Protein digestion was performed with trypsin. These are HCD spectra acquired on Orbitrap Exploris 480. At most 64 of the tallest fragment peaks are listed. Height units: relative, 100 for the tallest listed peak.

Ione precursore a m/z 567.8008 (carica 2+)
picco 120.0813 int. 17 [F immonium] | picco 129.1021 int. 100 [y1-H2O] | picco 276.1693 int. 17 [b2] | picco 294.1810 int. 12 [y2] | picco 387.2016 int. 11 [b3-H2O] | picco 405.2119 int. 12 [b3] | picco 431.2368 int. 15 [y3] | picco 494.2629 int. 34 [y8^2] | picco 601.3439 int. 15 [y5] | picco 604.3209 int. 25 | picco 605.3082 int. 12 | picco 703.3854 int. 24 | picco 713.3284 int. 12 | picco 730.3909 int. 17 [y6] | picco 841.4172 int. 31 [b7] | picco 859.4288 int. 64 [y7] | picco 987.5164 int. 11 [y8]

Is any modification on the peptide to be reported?
No modifications to list.

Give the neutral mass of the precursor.
From (m/z − 1.00728) × 2 we get 1133.587 Da.

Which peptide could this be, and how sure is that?
FKEEGIHFK
Chance of being right: 99%
Also possible: none close

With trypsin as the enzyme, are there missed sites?
The chain stayed uncut after K2, which makes 1.